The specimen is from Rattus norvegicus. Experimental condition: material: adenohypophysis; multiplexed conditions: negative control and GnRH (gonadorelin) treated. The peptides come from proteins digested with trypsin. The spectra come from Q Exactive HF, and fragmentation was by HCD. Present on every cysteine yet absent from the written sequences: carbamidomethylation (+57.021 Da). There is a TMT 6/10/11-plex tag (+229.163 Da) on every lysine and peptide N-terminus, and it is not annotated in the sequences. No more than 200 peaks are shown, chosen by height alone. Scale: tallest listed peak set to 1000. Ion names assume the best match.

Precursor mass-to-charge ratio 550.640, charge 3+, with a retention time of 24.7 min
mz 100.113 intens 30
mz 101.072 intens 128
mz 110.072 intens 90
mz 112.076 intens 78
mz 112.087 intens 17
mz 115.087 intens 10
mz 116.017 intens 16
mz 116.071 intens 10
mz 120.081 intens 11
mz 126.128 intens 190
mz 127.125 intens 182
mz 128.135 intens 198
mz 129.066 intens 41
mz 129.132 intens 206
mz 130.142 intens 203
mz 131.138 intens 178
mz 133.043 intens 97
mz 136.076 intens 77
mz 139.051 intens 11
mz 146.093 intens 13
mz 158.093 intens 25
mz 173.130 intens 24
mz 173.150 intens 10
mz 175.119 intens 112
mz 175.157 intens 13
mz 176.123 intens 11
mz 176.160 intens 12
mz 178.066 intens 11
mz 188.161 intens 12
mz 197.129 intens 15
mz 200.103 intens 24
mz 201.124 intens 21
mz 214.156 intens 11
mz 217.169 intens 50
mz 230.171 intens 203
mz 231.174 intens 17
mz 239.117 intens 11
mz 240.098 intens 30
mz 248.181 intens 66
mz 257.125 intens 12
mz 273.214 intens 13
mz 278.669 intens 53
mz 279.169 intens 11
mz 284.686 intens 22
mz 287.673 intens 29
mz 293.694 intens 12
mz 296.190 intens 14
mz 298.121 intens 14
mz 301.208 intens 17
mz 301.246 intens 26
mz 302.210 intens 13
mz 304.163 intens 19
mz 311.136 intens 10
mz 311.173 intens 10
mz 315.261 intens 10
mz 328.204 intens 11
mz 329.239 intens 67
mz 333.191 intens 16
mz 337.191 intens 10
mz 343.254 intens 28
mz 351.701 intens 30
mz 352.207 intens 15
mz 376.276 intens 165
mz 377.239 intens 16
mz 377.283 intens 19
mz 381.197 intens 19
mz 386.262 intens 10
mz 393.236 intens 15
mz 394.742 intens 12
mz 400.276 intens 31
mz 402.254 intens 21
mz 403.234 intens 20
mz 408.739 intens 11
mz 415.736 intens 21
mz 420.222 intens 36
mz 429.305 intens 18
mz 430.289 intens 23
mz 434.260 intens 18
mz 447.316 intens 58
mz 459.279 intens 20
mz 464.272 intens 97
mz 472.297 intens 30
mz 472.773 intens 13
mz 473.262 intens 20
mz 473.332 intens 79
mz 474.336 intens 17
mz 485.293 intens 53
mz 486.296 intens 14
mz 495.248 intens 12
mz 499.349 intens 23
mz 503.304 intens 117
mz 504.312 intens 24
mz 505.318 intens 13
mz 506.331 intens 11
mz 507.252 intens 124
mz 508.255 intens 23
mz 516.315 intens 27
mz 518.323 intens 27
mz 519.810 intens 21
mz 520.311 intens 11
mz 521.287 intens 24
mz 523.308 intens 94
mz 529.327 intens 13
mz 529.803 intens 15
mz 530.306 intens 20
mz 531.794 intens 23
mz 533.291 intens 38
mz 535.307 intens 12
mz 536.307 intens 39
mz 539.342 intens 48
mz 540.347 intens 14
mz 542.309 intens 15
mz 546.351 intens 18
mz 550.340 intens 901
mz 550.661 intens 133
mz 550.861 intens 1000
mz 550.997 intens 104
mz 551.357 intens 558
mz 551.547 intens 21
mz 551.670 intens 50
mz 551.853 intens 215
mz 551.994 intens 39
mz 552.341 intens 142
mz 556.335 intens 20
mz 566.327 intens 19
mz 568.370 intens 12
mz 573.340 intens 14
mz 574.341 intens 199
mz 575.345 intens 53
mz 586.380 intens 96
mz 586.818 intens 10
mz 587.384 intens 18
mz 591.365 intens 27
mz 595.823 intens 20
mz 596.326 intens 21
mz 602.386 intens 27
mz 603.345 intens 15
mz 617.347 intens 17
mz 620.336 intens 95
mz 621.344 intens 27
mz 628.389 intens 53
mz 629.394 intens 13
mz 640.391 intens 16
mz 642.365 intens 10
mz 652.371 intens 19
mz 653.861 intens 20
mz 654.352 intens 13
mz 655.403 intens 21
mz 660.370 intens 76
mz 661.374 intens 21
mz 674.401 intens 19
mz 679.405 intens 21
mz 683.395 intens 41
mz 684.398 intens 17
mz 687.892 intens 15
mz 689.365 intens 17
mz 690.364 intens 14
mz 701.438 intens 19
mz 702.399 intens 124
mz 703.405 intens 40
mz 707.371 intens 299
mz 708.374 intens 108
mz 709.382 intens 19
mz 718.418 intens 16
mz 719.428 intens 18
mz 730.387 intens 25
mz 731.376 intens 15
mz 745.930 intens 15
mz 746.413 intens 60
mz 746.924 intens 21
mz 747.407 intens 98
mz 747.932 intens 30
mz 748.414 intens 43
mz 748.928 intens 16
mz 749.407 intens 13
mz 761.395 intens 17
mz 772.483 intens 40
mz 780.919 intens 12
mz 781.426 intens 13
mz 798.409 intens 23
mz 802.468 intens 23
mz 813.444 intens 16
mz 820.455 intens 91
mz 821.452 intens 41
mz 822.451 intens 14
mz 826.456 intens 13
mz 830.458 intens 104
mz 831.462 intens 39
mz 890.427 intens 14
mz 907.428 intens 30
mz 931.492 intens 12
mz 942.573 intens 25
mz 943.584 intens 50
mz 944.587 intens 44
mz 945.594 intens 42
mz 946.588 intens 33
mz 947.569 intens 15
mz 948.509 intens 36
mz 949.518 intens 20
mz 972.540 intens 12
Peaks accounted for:
y1+ +R 175.119
y3+ +GT 333.191
y4+ +S 420.222
y5+ +S 507.252
y6+ +L 620.336
y7+ +S 707.371
y8+ +I 820.455
y9+ +Q 948.509
b1+ +A 301.208
b2+ +T 402.254
b3+ +T 503.304
b4+ +A 574.341
b5+ +Q 702.399
b6+ +Q 830.458
y1-NH3+ 158.093
y7-H2O+ 689.365
y9-NH3+ 931.492
b3-H2O+ 485.293
b4-H2O+ 556.335
a1+ 273.214
a5+ 674.401
a6+ 802.468
imm(Q) 101.072
imm(R-NH3) 112.087
cleaved tag 230.171
reporter ion 126.128
reporter ion 127.125
reporter ion 128.135
reporter ion 129.132
reporter ion 130.142
reporter ion 131.138
y1+ M+1 176.123
cleaved tag M+1 231.174
b3-H2O+ M+1 486.296
b3+ M+1 504.312
b3+ M+2 505.318
y5+ M+1 508.255
b4+ M+1 575.345
y6+ M+1 621.344
y7-H2O+ M+1 690.364
b5+ M+1 703.405
y7+ M+1 708.374
y7+ M+2 709.382
y8+ M+1 821.452
y8+ M+2 822.451
b6+ M+1 831.462
y9+ M+1 949.518
Candidate sequences:
1. ATTAQQISLSSGTR (99%)
Formula: C65[13C]4H121N20[15N]O25
Theoretical neutral mass: 1648.8947 Da
Intensity explained: 34%
Cleavages seen: 12 of 13
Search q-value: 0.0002
Protein match: Splicing factor, arginine/serine-rich 14 (Predicted) (Sugp2, A6KA71)
Organism: Rattus norvegicus
Neutral mass: 1648.898 Da
Residues the ladder does not order: G12-T13